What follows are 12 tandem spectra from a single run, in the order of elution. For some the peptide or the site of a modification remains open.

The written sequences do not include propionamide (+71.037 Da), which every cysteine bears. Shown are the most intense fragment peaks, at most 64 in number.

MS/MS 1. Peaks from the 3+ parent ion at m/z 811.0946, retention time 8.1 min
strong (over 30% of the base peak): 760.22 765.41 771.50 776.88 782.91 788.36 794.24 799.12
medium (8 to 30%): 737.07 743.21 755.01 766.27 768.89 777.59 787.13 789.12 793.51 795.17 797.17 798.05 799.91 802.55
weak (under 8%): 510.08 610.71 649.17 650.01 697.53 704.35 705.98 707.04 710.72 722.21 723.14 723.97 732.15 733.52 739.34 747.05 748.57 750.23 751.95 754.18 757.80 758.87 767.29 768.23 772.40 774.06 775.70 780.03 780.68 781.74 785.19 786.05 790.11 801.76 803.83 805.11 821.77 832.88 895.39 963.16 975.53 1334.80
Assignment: not identified

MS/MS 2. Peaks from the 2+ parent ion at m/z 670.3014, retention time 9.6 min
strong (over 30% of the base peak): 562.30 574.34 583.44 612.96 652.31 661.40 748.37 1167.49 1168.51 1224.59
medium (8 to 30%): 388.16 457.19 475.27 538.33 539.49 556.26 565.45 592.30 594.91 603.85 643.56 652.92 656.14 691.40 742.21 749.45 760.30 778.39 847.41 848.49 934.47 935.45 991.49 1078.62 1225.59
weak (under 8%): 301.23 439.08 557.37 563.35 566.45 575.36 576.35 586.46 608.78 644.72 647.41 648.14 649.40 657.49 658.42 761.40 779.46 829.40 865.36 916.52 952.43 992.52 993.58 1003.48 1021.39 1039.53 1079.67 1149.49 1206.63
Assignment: unassigned

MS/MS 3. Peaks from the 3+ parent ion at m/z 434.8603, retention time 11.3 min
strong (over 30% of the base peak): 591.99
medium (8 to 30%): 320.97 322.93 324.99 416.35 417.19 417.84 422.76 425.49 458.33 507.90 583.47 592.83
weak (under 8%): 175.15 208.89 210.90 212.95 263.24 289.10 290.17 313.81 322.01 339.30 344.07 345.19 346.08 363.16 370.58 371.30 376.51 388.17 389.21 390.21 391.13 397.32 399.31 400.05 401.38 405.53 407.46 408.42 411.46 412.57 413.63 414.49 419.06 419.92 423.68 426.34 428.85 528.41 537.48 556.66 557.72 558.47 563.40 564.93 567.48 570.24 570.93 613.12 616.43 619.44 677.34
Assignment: CNVTHNCVDR (prob. 0.90)
Calculated mass: 1301.5605 Da; Precursor error: -1.1 ppm; Stretches of unproven order: C1-N2, T4-N6
Identified fragments:
175.15 → y1 +R
290.17 → y2 +D
389.21 → y3 +V
563.40 → y4 +C
458.33 → y7²⁺ +THN
507.90 → y8²⁺ +V
289.10 → b2 +CN
388.17 → b3 +V

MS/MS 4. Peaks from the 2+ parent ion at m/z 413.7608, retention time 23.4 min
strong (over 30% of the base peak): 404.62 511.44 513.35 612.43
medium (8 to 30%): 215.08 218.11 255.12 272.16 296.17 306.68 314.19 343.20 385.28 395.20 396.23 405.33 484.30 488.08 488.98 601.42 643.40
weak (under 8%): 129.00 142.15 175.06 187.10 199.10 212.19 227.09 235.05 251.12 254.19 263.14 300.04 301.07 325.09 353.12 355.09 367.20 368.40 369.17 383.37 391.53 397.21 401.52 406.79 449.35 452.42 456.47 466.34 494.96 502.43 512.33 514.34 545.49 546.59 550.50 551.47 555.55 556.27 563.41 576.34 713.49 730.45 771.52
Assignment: ITVVAAPR (prob. 0.90)
Calculated mass: 825.5072 Da; Precursor error: -0.2 ppm; Stretches of unproven order: V4-A5
Identified fragments:
175.06 → y1 +R
272.16 → y2 +P
343.20 → y3 +A
513.35 → y5 +VA
612.43 → y6 +V
306.68 → y6²⁺
713.49 → y7 +T
215.08 → b2 +IT
314.19 → b3 +V
484.30 → b5 +VA
254.19 → y2-H2O
255.12 → y2-NH3
296.17 → b3-H2O
395.20 → b4-H2O
466.34 → b5-H2O
187.10 → a2
385.28 → a4
404.62 → p-H2O²⁺
514.34 → y5 13C

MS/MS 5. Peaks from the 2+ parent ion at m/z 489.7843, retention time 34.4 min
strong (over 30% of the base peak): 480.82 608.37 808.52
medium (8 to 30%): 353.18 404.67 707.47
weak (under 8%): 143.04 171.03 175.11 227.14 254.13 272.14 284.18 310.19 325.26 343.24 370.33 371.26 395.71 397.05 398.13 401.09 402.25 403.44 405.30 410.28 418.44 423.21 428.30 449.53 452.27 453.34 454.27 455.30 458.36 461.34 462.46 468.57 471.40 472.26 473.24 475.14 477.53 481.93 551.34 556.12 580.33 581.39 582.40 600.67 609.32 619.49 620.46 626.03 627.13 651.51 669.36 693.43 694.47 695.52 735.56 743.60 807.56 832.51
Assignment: GITVGQIYK (prob. 0.99)
Calculated mass: 977.5546 Da; Precursor error: -0.5 ppm; Stretches of unproven order: G1-I2
Identified fragments:
310.19 → y2 +YK
423.21 → y3 +I
551.34 → y4 +Q
608.37 → y5 +G
707.47 → y6 +V
808.52 → y7 +T
404.67 → y7²⁺
171.03 → b2 +GI
272.14 → b3 +T
371.26 → b4 +V
428.30 → b5 +G
669.36 → b7 +QI
832.51 → b8 +Y
405.30 → y3-H2O
353.18 → b4-H2O
143.04 → a2
343.24 → a4
480.82 → p-H2O²⁺
609.32 → y5 13C

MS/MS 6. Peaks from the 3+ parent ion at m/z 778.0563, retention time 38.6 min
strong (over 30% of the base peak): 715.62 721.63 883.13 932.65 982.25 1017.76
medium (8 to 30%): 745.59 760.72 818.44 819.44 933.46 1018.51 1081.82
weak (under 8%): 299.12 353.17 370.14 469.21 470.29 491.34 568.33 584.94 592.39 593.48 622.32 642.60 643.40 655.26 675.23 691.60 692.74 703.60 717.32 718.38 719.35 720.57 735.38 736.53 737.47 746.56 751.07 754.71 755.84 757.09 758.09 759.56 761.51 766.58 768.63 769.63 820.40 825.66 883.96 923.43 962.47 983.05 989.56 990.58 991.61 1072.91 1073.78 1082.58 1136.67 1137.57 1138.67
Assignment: AVQAVVDEDGSVDTDNITVEKK (prob. 0.90)
Calculated mass: 2331.1442 Da; Precursor error: +1.2 ppm; Stretches of unproven order: A1-V2, G10-K22
Identified fragments:
703.60 → y13²⁺
760.72 → y14²⁺ +D
825.66 → y15²⁺ +E
883.13 → y16²⁺ +D
932.65 → y17²⁺ +V
982.25 → y18²⁺ +V
1017.76 → y19²⁺ +A
1081.82 → y20²⁺ +Q
721.63 → y20³⁺
299.12 → b3 +AVQ
370.14 → b4 +A
469.21 → b5 +V
568.33 → b6 +V
353.17 → b4-NH3
470.29 → b5 13C

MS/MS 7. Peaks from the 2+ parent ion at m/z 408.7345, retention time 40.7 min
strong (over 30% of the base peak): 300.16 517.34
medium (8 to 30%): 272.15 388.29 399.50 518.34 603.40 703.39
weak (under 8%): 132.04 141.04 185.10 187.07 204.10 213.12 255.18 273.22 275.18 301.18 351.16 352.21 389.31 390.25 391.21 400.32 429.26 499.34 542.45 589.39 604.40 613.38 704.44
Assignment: no confident match

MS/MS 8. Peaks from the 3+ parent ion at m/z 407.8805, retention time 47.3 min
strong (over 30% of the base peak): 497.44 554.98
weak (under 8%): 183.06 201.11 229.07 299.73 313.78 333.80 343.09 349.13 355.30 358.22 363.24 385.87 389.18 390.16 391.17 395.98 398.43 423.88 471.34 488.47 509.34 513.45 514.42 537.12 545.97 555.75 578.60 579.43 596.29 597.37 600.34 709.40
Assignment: IDFHLSSFQK (prob. 0.99)
Calculated mass: 1220.6190 Da; Precursor error: +0.6 ppm; Stretches of unproven order: S7-K10
Identified fragments:
509.34 → y4
596.29 → y5 +S
709.40 → y6 +L
423.88 → y7²⁺ +H
497.44 → y8²⁺ +F
554.98 → y9²⁺ +D
229.07 → b2 +ID
513.45 → b4 +FH
358.22 → b3-H2O
201.11 → a2
597.37 → y5 13C

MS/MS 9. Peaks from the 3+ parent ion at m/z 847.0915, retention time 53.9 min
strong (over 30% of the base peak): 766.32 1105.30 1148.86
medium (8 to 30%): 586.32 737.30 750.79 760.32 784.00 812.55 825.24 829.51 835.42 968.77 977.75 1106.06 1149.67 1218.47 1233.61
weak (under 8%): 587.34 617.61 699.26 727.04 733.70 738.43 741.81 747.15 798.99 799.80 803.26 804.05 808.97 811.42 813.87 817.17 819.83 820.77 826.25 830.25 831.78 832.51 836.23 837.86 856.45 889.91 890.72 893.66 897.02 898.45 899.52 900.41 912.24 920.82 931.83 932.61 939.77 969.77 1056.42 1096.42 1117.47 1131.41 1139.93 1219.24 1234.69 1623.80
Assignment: NESPSM(+15.99)VVLTNSHDLSLLPPASSK (prob. 0.90)
Calculated mass: 2538.2636 Da; Precursor error: -4.3 ppm; Stretches of unproven order: N1-E2, P4-M6, V8-L9, T10-L15, P19-K24
Identified fragments:
586.32 → y6
812.55 → y8 +LL
899.52 → y9 +S
784.00 → y15²⁺
889.91 → y17²⁺ +VL
939.77 → y18²⁺ +V
1105.30 → y21²⁺ +PSM(+15.99)
737.30 → y21³⁺
1148.86 → y22²⁺ +S
766.32 → y22³⁺
977.75 → b18²⁺
760.32 → y22-H2O³⁺
968.77 → b18-H2O²⁺
587.34 → y6 13C

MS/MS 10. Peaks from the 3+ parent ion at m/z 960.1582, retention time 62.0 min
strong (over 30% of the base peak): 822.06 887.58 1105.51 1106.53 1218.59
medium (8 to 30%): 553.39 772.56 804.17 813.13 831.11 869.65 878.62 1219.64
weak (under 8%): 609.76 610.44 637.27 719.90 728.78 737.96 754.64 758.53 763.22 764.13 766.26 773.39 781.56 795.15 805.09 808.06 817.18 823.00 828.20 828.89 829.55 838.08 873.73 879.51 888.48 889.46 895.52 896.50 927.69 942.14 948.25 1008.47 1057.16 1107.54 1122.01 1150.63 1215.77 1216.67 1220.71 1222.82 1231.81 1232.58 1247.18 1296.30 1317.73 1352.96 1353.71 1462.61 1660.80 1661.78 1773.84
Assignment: VLVDSDEEKTVTTGSVLPLEEGYELR (prob. 0.65); or VLIDSDDEKTITSGSVLPLEEGYELR (prob. 0.30)
More than one sequence is compatible with the scan.
Identified fragments, taking the likeliest candidate:
637.27 → y5
766.26 → y6 +E
895.52 → y7 +E
1008.47 → y8 +L
1105.51 → y9 +P
553.39 → y9²⁺
1218.59 → y10 +L
1317.73 → y11 +V
1215.77 → b11
737.96 → b14²⁺ +TTG
781.56 → b15²⁺ +S
1660.80 → b16 +V
831.11 → b16²⁺
1773.84 → b17 +L
887.58 → b17²⁺
1057.16 → b20²⁺ +PLE
1231.81 → b23²⁺ +EGY
1296.30 → b24²⁺ +E
772.56 → b15-H2O²⁺
822.06 → b16-H2O²⁺
878.62 → b17-H2O²⁺
896.50 → y7 13C
1106.53 → y9 13C
1216.67 → b11 13C
1219.64 → y10 13C
1661.78 → b16 13C

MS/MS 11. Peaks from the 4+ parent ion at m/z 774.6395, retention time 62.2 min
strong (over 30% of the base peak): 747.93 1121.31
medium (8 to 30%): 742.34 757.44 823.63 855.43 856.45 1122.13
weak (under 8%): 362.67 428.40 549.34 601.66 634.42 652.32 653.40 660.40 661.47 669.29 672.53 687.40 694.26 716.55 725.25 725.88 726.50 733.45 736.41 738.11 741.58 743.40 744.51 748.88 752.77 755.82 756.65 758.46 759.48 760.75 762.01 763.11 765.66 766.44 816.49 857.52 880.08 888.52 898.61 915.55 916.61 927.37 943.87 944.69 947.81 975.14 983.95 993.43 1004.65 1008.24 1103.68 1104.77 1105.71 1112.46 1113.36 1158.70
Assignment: HLGDFTAIPEQQISEQVKGELNQETQR (prob. 0.90)
Calculated mass: 3094.5320 Da; Precursor error: -1.0 ppm; Stretches of unproven order: H1-A7, P9-Q12, S14-E20, L21-N22, Q23-R27
Identified fragments:
661.47 → y5
888.52 → y7 +LN
823.63 → y14²⁺
880.08 → y15²⁺ +I
1121.31 → y19²⁺
747.93 → y19³⁺
742.34 → b7
855.43 → b8 +I
757.44 → y6-H2O
743.40 → b7 13C
856.45 → b8 13C

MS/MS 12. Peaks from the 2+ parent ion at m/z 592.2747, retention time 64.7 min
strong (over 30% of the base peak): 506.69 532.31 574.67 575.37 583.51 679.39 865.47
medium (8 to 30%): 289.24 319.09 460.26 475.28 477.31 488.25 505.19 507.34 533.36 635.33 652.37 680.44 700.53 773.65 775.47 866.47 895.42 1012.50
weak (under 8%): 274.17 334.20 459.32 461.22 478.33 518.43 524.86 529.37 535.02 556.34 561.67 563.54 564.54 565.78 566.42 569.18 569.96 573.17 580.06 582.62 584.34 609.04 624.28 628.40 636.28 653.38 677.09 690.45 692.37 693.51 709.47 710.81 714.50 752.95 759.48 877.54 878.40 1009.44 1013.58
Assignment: GNFWFGWNR (prob. 0.99)
Calculated mass: 1182.5359 Da; Precursor error: -0.9 ppm; Stretches of unproven order: G1-N2
Identified fragments:
289.24 → y2 +NR
475.28 → y3 +W
532.31 → y4 +G
679.39 → y5 +F
865.47 → y6 +W
1012.50 → y7 +F
506.69 → y7²⁺
319.09 → b3 +GNF
505.19 → b4 +W
652.37 → b5 +F
709.47 → b6 +G
895.42 → b7 +W
1009.44 → b8 +N
488.25 → b4-NH3
635.33 → b5-NH3
692.37 → b6-NH3
878.40 → b7-NH3
477.31 → a4
583.51 → p-H2O²⁺
533.36 → y4 13C
636.28 → b5-NH3 13C
653.38 → b5 13C
680.44 → y5 13C
693.51 → b6-NH3 13C
866.47 → y6 13C
1013.58 → y7 13C

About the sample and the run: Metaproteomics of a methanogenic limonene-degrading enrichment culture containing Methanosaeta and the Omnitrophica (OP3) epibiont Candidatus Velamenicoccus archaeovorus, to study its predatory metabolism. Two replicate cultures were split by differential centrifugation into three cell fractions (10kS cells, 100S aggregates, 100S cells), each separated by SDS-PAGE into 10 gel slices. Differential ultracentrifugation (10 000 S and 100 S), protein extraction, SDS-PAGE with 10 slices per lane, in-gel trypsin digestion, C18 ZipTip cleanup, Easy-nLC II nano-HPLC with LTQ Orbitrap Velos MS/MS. Recorded for this sample: run type: fraction series; organism: Methanosaeta and Candidatus Velamenicoccus archaeovorus (enrichment culture); material: cells; medium: methanogenic medium with limonene as carbon source; fraction: gel slice 02. The protease used was trypsin. These are CID spectra acquired on LTQ Orbitrap Velos. Fragment masses are of low resolution, good to about 0.5 m/z.